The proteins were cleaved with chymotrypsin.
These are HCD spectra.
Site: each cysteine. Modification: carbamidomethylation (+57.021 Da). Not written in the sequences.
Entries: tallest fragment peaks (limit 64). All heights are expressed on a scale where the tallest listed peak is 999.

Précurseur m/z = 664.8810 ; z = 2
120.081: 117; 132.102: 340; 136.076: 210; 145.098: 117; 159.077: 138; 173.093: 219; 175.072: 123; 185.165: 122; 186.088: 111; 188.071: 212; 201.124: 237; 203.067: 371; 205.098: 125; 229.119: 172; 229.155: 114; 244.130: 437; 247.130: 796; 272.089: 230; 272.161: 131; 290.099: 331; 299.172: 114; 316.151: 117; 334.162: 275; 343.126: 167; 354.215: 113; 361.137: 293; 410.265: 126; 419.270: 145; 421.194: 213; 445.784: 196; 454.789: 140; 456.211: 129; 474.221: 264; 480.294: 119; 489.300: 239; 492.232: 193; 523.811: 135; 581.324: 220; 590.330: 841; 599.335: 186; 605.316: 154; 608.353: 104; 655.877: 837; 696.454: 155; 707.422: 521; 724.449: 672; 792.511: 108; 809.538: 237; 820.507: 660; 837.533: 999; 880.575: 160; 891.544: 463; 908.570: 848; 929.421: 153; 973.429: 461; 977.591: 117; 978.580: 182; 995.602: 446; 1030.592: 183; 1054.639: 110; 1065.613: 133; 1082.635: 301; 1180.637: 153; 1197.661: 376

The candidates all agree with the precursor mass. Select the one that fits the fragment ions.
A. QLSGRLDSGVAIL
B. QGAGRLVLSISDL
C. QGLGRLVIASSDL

C, i.e. QGLGRLVIASSDL. For the b and y ions, the match counts are 3 for A, 8 for B and 18 for C.

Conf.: 99%
Ion assignments: y1 at 132.102 | y2 at 247.130 | y3 at 334.162 | y4 at 421.194 | y5 at 492.232 | y6 at 605.316 | y10 at 1030.592 | b2 at 186.088 | b3 at 299.172 | b7 at 724.449 | b8 at 837.533 | b8^2 at 419.270 | b9 at 908.570 | b9^2 at 454.789 | b10 at 995.602 | b11 at 1082.635 | b12 at 1197.661 | b12^2 at 599.335 | y2-H2O at 229.119 | y3-H2O at 316.151 | y5-H2O at 474.221 | b6-NH3 at 608.353 | b7-NH3 at 707.422 | b7-NH3^2 at 354.215 | b8-NH3 at 820.507 | b8-H2O^2 at 410.265 | b9-NH3 at 891.544 | b9-H2O^2 at 445.784 | b10-H2O at 977.591 | b10-NH3 at 978.580 | b10-H2O^2 at 489.300 | b11-NH3 at 1065.613 | b12-NH3 at 1180.637 | b12-H2O^2 at 590.330 | a7 at 696.454 | a8 at 809.538 | a9 at 880.575 | a11 at 1054.639 | prec-H2O^2 at 655.877 | internal AS at 159.077 | internal SS at 175.072 | internal SD at 203.067 | internal SSD-H2O at 272.089 | internal IAS at 272.161 | internal SSD at 290.099 | internal ASSD at 361.137